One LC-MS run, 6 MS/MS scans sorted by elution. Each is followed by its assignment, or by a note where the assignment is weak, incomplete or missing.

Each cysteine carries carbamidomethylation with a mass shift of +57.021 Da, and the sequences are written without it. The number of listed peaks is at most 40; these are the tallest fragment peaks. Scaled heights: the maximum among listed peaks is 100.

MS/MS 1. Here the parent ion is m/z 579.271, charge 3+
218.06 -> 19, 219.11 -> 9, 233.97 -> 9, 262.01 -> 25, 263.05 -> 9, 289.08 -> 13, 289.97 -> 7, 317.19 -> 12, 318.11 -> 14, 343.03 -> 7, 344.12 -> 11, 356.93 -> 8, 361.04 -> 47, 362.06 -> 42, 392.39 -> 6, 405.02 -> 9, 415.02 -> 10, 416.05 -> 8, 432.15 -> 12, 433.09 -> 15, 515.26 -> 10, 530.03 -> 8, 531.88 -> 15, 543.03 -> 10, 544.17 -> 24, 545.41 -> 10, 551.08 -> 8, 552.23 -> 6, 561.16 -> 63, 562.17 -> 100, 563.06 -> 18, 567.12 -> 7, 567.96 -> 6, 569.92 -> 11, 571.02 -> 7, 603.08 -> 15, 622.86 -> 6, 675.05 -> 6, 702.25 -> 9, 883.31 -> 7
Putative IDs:
- FGQGAHHAAGQAGNEAGR (weak, 40%)
- TEWIM[Oxidation]THEEHHAAK (very weak, 15%)
The evidence is split between these peptides.
Precursor neutral mass: 1734.791 Da
Peak identities under the best match:
mz,ion
432.15,y4
531.88,b11++
567.12,b12++
569.92,y12++
603.08,y6
702.25,y15++

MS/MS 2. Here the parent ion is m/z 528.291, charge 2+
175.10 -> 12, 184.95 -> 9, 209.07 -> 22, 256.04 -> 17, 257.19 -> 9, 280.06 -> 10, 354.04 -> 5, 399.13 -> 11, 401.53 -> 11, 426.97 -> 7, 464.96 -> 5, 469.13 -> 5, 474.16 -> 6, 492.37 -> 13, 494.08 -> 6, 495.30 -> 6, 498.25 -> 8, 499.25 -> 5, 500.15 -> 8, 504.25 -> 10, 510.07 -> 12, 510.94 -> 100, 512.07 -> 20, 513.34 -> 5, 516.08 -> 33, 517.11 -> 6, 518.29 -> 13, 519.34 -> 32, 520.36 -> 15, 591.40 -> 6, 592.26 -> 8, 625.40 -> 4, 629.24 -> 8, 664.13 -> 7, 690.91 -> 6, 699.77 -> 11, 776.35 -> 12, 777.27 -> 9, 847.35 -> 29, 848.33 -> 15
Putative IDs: no confident match
Precursor neutral mass: 1054.567 Da

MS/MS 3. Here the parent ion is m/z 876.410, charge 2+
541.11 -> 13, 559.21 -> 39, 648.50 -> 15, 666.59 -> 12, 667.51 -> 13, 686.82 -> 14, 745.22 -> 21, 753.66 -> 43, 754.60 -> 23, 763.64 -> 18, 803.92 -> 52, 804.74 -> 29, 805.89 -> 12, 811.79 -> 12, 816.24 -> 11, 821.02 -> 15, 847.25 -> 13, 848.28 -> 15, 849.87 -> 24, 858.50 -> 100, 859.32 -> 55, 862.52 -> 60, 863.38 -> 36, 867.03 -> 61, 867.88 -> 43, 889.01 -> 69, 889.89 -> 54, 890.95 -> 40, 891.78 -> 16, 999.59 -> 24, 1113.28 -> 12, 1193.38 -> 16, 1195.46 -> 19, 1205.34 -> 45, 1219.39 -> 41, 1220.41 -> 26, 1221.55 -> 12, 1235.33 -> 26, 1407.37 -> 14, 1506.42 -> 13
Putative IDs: no reliable match
Precursor neutral mass: 1750.805 Da

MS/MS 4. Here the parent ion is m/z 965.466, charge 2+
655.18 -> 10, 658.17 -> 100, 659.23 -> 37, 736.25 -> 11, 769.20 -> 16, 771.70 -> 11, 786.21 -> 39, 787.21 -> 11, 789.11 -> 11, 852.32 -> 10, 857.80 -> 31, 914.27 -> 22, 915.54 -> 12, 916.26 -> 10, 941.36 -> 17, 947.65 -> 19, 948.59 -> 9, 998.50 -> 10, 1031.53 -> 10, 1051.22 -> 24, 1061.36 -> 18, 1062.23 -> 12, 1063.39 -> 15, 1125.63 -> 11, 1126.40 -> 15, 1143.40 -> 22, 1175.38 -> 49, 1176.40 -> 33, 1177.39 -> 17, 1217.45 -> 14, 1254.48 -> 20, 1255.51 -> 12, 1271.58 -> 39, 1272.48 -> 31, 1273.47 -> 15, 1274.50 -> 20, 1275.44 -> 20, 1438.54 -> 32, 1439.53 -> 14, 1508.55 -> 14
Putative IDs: unidentified
Precursor neutral mass: 1928.917 Da

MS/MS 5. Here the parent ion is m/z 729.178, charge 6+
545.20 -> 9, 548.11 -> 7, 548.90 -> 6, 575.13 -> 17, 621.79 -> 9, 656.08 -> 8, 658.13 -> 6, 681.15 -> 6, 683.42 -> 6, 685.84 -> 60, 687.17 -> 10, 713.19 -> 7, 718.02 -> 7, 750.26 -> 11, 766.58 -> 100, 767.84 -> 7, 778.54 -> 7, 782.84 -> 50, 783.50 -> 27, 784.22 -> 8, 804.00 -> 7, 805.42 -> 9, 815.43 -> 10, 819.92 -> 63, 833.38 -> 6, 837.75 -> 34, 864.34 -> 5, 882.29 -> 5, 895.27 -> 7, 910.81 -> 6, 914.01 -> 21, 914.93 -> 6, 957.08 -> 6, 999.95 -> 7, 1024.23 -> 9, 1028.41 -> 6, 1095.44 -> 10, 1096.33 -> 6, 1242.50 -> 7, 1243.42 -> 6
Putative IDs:
- LNEIDFYEAFMEEPMTIPDKPNSEEEIVSFVEEHRR (strong, 90%)
Elemental formula: C193H289N47O65S2
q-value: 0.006
Precursor neutral mass: 4369.024 Da
Peak identities:
mz,ion
621.79,b10++
687.17,b11++
766.58,y19+++
837.75,y21+++
895.27,b7
914.01,y23+++
1024.23,b8
1095.44,b9
1096.33,b9 M+1
1242.50,b10
1243.42,b10 M+1

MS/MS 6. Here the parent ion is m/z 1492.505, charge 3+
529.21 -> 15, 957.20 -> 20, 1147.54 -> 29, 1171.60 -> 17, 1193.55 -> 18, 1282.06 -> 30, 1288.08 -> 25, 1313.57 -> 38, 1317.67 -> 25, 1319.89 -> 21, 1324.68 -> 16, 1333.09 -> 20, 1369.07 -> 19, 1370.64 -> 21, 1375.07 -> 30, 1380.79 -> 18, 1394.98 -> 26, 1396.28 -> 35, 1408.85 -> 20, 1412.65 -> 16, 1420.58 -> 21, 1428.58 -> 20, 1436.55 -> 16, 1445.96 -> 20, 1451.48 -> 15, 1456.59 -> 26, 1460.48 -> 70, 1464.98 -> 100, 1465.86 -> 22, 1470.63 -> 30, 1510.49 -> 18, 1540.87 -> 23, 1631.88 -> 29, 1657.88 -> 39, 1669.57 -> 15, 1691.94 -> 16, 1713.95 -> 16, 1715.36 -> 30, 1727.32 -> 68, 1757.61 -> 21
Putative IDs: unidentified
Precursor neutral mass: 4474.493 Da

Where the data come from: Digestion of the proteins employed trypsin. Tandem mass spectra were obtained by CID. Expect fragment mass errors of up to 0.5 m/z.